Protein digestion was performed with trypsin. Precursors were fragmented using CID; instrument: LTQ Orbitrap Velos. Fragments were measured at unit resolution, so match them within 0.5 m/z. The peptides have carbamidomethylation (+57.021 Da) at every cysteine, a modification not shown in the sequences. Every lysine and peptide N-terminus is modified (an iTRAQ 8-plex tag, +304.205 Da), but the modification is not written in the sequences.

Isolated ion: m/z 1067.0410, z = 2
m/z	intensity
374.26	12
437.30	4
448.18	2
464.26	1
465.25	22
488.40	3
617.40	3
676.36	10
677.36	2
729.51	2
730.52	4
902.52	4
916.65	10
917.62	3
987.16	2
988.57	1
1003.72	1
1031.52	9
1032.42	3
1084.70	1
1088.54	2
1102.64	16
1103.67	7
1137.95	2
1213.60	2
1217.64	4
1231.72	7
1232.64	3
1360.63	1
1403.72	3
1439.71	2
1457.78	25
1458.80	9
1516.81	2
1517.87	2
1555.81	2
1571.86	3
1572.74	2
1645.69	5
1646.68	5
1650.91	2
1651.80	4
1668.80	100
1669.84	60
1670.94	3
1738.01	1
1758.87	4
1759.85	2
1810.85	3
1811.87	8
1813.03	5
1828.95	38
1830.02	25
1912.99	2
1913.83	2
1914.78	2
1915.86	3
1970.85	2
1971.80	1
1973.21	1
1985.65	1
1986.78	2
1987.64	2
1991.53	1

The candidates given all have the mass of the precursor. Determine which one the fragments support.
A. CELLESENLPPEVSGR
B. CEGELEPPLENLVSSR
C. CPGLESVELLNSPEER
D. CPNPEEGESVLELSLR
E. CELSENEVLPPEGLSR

Answer D: CPNPEEGESVLELSLR. The number of matched b and y ions is 2 for A, 7 for B, 6 for C, 21 for D and 4 for E.

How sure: confident
What each peak is: 437.30 is a1, 465.25 is b1, 488.40 is y4, 617.40 is y5, 676.36 is b3, 677.36 is b3 iso1, 730.52 is y6, 902.52 is b5, 916.65 is y8, 917.62 is y8 iso1, 1031.52 is b6, 1032.42 is b6 iso1, 1088.54 is b7, 1102.64 is y10, 1103.67 is y10 iso1, 1213.60 is y11-H2O, 1217.64 is b8, 1231.72 is y11, 1232.64 is y11 iso1, 1403.72 is b10, 1439.71 is y13-H2O, 1457.78 is y13, 1458.80 is y13 iso1, 1516.81 is b11, 1517.87 is b11 iso1, 1571.86 is y14, 1572.74 is y14 iso1, 1645.69 is b12, 1646.68 is b12 iso1, 1650.91 is y15-H2O, 1651.80 is y15-NH3, 1668.80 is y15, 1669.84 is y15 iso1, 1758.87 is b13, 1759.85 is b13 iso1, 1828.95 is b14-NH3, 1830.02 is b14-NH3 iso1